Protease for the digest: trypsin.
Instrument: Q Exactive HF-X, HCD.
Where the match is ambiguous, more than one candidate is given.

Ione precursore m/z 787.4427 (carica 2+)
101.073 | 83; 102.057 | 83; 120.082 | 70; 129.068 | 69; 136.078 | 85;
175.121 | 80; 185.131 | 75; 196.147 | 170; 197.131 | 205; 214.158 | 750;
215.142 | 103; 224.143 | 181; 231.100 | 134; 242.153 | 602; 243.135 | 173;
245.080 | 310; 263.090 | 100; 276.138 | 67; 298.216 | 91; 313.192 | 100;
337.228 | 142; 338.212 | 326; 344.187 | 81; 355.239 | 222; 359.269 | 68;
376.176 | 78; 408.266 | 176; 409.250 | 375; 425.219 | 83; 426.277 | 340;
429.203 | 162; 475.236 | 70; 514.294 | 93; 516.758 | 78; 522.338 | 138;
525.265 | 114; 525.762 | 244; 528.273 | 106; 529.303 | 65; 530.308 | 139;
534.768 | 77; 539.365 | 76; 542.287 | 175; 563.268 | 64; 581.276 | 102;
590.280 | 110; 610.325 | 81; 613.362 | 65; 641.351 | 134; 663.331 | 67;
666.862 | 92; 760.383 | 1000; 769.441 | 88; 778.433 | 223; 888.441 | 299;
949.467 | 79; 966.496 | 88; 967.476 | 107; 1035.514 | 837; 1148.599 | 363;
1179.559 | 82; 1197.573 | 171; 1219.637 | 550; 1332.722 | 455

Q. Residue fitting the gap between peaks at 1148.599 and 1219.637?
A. A difference of 71.038 is observed; it matches alanine (A), residue mass 71.037.

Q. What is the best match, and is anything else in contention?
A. QIIAIFQPHTYSR
Conf.: fairly confident, 90%

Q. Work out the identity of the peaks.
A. 175.121 is y1, 425.219 is y3, 663.331 is y5, 760.383 is y6, 888.441 is y7, 1035.514 is y8, 1148.599 is y9, 1219.637 is y10, 610.325 is y10^2+, 1332.722 is y11, 666.862 is y11^2+, 242.153 is b2, 355.239 is b3, 426.277 is b4, 539.365 is b5, 224.143 is b2-H2O, 337.228 is b3-H2O, 338.212 is b3-NH3, 408.266 is b4-H2O, 409.250 is b4-NH3, 522.338 is b5-NH3, 101.073 is a1, 214.158 is a2, 778.433 is parent-H2O^2+, 185.131 is int IA, 276.138 is int FQ, 298.216 is int IIA, 120.082 is imm(F), 136.078 is imm(Y)

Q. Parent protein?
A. UDP-N-acetylmuramate--L-alanine ligase (murC, A0AB35FX67, Leuconostoc gelidum), residues 339 to 351 (not unique: other genes encoding it, 1).